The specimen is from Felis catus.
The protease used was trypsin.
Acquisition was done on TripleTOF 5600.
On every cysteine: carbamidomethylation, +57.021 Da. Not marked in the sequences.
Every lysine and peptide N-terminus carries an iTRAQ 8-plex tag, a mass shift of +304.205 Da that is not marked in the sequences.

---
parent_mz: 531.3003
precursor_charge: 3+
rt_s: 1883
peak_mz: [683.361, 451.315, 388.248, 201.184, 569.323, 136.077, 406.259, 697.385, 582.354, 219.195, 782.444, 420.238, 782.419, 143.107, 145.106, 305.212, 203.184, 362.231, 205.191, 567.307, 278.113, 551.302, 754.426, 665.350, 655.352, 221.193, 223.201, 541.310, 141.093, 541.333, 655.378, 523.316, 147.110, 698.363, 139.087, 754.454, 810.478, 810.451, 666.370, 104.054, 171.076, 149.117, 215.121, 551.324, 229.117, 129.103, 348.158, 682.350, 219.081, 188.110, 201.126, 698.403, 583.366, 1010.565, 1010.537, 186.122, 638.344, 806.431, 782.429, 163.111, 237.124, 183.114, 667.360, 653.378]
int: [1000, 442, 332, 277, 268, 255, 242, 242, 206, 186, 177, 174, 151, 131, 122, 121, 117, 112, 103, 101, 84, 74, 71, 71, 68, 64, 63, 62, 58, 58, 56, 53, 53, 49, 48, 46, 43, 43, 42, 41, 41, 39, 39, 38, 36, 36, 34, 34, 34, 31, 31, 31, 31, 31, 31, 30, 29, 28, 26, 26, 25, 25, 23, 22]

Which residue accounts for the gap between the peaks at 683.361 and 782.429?
A residue mass of 99.068, that of valine (V), matches the observed gap of 99.068.

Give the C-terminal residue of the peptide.
Lysine, written K.

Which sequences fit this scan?
TYNVLDMK (99%)

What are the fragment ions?
451.315 is y1 +K | 582.354 is y2 +M | 697.385 is y3 +D | 810.478 is y4 +L | 406.259 is b1 +T | 569.323 is b2 +Y | 683.361 is b3 +N | 782.429 is b4 +V | 1010.537 is b6 +LD | 551.302 is b2-H2O | 665.350 is b3-H2O | 541.333 is a2 | 655.378 is a3 | 229.117 is LD internal | 278.113 is YN internal | 104.054 is M immonium | 136.077 is Y immonium | 305.212 is cleaved tag

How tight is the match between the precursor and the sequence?
Error -6.9 ppm vs. calculated m/z 531.3040.

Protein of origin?
C4a anaphylatoxin (A0ABI7YU38), residues 1487 to 1494.

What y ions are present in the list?
y1, y2, y3 and y4.